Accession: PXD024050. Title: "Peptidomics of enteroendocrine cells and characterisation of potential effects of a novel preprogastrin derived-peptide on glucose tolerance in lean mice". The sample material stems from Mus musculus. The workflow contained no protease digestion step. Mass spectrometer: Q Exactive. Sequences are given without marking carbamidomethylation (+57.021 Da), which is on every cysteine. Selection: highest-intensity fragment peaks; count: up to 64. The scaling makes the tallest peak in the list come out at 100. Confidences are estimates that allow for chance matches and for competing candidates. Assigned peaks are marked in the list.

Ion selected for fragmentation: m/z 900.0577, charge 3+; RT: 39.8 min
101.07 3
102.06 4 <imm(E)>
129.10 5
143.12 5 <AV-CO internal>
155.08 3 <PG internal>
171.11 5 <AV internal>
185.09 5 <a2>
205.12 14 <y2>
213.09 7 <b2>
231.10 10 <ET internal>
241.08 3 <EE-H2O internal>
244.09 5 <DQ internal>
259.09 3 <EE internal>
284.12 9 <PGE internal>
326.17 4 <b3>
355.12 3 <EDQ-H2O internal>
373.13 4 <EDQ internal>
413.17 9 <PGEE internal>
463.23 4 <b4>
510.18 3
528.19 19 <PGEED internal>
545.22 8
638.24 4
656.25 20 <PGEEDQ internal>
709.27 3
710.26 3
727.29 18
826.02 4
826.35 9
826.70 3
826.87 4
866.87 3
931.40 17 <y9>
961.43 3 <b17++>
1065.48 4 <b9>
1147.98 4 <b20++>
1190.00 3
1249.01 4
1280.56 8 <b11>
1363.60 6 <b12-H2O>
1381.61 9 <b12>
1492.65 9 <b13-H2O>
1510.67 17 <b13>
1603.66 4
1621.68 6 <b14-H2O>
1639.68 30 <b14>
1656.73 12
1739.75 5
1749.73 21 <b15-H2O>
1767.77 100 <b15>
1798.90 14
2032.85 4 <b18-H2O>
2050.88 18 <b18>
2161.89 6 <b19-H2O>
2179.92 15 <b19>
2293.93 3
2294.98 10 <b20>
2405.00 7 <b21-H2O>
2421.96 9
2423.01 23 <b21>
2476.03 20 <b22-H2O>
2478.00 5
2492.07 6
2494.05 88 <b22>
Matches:
- DPIHKTDEETNTEEQPGEEDQAVS 99%
Modified residues: none
Matched intensity: 81%
Bond coverage: 15 of 23
Neutral mass: 2697.151 Da
Order not shown by the fragments: D1-P2, K5-E9, T10-N11, P16-G17, V23-S24